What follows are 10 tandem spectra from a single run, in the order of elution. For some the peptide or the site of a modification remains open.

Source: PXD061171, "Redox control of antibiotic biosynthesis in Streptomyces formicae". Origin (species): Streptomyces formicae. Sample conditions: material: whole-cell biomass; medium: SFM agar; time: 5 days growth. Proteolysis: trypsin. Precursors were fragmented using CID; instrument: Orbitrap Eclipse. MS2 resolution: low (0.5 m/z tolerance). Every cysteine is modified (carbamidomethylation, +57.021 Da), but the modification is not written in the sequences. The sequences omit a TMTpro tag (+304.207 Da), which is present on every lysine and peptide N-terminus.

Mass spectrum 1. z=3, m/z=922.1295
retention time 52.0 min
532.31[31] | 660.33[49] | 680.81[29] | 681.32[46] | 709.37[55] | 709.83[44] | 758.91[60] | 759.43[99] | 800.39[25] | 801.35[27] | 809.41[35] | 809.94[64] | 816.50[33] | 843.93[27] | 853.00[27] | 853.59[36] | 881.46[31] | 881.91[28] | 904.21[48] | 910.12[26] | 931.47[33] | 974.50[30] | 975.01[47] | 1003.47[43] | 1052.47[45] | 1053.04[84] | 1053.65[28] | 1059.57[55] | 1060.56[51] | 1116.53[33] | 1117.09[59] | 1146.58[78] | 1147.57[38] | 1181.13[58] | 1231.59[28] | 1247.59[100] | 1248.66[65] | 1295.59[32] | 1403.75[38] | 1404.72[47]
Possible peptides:
1) GHGATAQATGGFGVTSGADGVQGATGAR selected as M+1 (0.90)
Modifications: only the fixed ones
Explained peaks: 532.31 is y6, 660.33 is y7, 680.81 is b12^2, 709.37 is b13^2, 758.91 is b14^2, 759.43 is y8, 800.39 is b15-H2O^2, 801.35 is y27^3 or b15-NH3^2, 809.41 is b15^2, 816.50 is y9, 843.93 is b16-H2O^2, 853.00 is b16^2, 881.46 is b17^2, 910.12 is y21-H2O^2, 931.47 is y10, 1003.47 is b20^2, 1052.47 is b21^2, 1059.57 is y12, 1116.53 is b22^2, 1146.58 is y13, 1147.57 is y13+i, 1231.59 is b25^2, 1247.59 is y14, 1248.66 is y14+i, 1295.59 is b27^2, 1403.75 is y16

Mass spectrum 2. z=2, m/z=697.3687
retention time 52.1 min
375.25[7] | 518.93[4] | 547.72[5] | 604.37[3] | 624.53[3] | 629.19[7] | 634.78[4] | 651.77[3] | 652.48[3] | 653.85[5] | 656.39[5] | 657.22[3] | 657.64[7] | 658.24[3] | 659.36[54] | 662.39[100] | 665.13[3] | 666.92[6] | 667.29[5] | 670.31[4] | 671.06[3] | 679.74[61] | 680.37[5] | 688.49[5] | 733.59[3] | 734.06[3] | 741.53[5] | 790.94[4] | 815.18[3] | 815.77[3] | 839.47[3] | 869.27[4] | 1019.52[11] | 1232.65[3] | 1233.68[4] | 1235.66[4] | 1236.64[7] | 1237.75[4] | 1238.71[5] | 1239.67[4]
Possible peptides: no confident match

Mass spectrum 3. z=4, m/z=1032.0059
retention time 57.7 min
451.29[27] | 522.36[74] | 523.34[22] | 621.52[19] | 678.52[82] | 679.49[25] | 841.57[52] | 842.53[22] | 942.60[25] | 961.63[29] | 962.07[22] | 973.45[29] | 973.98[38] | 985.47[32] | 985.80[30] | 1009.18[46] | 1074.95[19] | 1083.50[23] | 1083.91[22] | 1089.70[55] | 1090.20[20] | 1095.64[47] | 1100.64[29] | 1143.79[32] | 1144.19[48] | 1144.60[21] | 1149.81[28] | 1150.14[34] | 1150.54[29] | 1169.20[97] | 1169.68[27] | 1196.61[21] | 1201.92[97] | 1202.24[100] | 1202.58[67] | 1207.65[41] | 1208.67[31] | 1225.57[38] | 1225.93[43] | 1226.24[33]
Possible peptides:
1) ASVGTDTVGDGQNGNDCNGHGTHVGGIAAGTTYGVAK selected as M+1 (0.85)
Modifications: only the fixed ones
Explained peaks: 451.29 is y1, 522.36 is y2, 523.34 is y2+i, 621.52 is y3, 678.52 is y4, 679.49 is y4+i, 841.57 is y5, 842.53 is y5+i, 942.60 is y6, 961.63 is b27^3, 973.45 is y27^3, 985.47 is b28^3, 1009.18 is b29^3, 1100.64 is y8, 1149.81 is b33^3, 1150.54 is b21-H2O^2, 1201.92 is b35^3, 1207.65 is b10, 1208.67 is b10+i, 1225.57 is b36^3

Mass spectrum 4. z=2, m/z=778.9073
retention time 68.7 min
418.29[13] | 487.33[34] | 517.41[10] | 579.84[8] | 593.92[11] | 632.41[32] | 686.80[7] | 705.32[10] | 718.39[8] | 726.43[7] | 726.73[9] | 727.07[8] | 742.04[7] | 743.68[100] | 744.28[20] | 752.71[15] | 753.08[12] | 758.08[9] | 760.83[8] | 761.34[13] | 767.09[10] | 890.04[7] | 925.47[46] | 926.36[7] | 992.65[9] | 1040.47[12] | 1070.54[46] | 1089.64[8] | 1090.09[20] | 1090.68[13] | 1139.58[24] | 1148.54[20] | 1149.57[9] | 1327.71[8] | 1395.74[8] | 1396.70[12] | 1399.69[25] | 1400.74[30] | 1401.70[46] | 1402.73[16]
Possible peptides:
1) LVDYCDAAGIR (0.70)
Explained peaks: 418.29 is b1, 487.33 is y5, 517.41 is b2, 632.41 is b3, 744.28 is y7-H2O, 925.47 is y8, 926.36 is y8+i, 1040.47 is y9, 1070.54 is b6, 1139.58 is y10

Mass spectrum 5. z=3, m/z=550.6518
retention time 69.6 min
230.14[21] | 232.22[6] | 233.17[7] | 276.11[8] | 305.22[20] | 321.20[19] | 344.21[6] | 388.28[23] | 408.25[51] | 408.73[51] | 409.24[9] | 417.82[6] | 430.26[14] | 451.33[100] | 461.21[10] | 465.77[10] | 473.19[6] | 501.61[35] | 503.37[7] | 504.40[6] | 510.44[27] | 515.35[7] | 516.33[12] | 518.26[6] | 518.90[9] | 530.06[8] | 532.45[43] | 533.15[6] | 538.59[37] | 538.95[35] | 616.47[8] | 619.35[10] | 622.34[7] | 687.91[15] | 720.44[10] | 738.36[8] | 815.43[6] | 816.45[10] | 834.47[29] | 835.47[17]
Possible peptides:
1) VVLADGATTELTR (0.90)
Modifications: only the fixed ones; Termini: one end was not made by the enzyme
Explained peaks: 276.11 is y2, 430.26 is b6^2, 465.77 is b7^2, 503.37 is b2, 516.33 is b8^2, 518.26 is y4, 616.47 is b3, 619.35 is y5, 622.34 is b10-H2O^2, 687.91 is b11^2, 720.44 is y6, 738.36 is b12^2

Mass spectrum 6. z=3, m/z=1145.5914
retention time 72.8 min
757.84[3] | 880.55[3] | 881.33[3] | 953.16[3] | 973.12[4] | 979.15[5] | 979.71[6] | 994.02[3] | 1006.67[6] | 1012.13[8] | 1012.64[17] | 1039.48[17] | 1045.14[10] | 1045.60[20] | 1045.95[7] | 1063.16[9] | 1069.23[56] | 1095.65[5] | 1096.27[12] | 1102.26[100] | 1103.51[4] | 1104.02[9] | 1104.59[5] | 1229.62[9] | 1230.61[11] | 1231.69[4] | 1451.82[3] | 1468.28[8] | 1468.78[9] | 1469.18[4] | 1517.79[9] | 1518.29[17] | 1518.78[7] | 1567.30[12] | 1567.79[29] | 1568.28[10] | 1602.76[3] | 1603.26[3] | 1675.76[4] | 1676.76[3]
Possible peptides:
1) YTSACQTIGGTSGSPVIDDETGKVVAVN (0.60)
Explained peaks: 880.55 is y14^2, 1104.02 is y20^2, 1229.62 is b8, 1567.30 is b25^2, 1675.76 is b14, 1676.76 is b14+i

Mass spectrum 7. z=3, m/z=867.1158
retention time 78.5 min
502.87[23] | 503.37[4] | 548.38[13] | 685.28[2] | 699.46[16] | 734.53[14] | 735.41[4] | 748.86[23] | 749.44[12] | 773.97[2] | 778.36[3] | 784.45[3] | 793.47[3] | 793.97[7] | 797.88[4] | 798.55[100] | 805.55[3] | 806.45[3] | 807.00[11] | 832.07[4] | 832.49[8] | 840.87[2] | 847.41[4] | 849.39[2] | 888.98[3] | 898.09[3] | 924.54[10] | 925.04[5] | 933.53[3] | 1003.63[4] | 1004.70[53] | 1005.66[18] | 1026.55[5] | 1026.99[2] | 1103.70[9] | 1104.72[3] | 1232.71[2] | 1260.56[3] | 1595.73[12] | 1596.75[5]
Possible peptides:
1) DENDGYFDHVVPPYVPK (0.90)
Modifications: only the fixed ones; Termini: one end was not made by the enzyme
Explained peaks: 502.87 is y6^2, 548.38 is y2, 699.46 is b9^2, 748.86 is b10^2, 778.36 is b4, 793.47 is y4-NH3, 798.55 is b11^2, 1004.70 is y6, 1005.66 is y6+i, 1103.70 is y7, 1104.72 is y7+i, 1260.56 is b8, 1595.73 is b11, 1596.75 is b11+i

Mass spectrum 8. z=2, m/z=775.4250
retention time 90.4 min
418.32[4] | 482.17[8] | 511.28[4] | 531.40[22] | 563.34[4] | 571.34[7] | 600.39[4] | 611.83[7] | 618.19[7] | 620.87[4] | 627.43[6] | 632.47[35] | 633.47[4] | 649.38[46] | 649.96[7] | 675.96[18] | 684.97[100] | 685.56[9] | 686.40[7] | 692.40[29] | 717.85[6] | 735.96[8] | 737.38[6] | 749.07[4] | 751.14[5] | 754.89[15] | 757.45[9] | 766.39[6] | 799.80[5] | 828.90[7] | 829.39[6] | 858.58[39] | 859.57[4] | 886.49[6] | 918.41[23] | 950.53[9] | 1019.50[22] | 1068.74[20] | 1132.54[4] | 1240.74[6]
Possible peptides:
1) LLTPEPLGDGAY (0.99)
Modifications: only the fixed ones; Termini: one end was not made by the enzyme
Explained peaks: 418.32 is b1, 482.17 is y5, 531.40 is b2, 632.47 is b3, 633.47 is b3+i, 692.40 is y7, 766.39 is precursor-H2O^2, 858.58 is b5, 859.57 is b5+i, 918.41 is y9, 1019.50 is y10, 1068.74 is b7, 1132.54 is y11, 1240.74 is b9

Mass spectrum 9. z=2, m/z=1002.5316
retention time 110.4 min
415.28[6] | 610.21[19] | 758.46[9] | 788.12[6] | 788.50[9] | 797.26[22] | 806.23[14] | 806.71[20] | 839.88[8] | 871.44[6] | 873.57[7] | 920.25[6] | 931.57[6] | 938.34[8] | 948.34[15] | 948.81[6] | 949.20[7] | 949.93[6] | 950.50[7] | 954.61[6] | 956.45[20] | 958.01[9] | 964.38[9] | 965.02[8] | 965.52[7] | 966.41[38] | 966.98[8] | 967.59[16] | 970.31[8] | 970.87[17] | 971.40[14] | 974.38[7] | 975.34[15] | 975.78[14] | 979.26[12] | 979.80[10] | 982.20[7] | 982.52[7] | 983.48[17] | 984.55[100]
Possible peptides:
1) AALVEEGLAALACGAFH (0.45)
2) DGLAPDSEEAQAIARR selected as M+1 (0.10)
Different peptides fit this precursor.
Explained peaks (top candidate): 788.50 is b5, 956.45 is b7-H2O, 974.38 is b7

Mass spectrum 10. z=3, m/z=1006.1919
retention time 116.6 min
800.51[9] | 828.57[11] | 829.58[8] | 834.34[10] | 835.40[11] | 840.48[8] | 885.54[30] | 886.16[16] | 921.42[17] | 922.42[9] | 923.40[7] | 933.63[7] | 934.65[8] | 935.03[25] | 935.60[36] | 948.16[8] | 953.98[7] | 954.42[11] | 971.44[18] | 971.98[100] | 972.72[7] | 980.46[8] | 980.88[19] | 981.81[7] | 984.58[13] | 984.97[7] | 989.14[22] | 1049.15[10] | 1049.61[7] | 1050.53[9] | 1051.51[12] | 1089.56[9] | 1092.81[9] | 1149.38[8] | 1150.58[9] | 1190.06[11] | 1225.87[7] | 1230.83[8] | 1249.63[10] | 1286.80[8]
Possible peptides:
1) PTVEGVVEGLIEAGLVVESDAEESGAR (0.60)
Explained peaks: 828.57 is b14^2, 834.34 is y8, 921.42 is y9, 922.42 is y9+i, 935.03 is b16^2, 1050.53 is y10, 1149.38 is y11, 1249.63 is b22^2